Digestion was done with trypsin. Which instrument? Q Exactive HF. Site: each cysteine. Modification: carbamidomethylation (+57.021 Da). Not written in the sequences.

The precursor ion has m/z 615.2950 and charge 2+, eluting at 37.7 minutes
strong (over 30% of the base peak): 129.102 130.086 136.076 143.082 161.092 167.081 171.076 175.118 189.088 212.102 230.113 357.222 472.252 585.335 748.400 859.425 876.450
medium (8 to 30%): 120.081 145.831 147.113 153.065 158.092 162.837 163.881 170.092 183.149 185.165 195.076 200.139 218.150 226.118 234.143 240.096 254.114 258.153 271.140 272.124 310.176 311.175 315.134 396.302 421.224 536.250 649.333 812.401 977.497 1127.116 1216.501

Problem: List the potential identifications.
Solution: STTQYLDVM(ox)R (prob. 99%)

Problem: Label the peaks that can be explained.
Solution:
- y6-64, 748.40
- y1, 175.12
- y5-64, 585.34
- y3-64, 357.22
- y4-64, 472.25
- imm Y, 136.08
- b2-18, 171.08
- b2, 189.09
- a2, 161.09
- y6, 812.40
- y5, 649.33
- y4, 536.25
- b3-18, 272.12
- y1-17, 158.09
- y3, 421.22

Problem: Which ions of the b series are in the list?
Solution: b2.